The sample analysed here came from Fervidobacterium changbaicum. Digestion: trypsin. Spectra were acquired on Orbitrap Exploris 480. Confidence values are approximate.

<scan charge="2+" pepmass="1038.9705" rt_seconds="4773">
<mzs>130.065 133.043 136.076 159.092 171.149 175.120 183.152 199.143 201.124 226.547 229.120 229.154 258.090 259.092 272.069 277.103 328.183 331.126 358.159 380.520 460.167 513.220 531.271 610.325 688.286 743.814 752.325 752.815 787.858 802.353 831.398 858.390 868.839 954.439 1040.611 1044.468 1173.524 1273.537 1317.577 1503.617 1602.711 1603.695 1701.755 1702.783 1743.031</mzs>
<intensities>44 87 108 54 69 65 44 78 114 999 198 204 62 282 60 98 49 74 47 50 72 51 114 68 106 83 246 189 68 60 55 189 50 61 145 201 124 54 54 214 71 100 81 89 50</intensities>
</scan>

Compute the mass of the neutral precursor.
Using (m/z − 1.00728) × 2, the mass is 2075.926 Da.

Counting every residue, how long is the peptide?
It contains 18 residues.

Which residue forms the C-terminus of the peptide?
E = glutamate.

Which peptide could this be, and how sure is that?
YC[Carbamidomethyl]NIHGLWEGSADVVVEE
Match confidence: 0.99

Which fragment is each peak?
259.09 is y2-H2O, 752.33 is b13++, 1503.62 is b13, 1044.47 is b8, 858.39 is b7, 1173.52 is b9, 136.08 is immonium Y, 688.29 is b5, 277.10 is y2, 133.04 is immonium C(cam), 743.81 is b13-NH3++, 1701.76 is b15, 331.13 is int(GSAD), 1602.71 is b14, 1317.58 is b11, 159.09 is immonium W, 358.16 is y3-H2O

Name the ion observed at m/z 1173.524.
m/z 1173.524: b9, the first 9 residues (YCNIHGLWE), charge 1+.

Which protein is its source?
Neelaredoxin (CBS1_00150, A0ABX5QUM1), residues 101 to 118.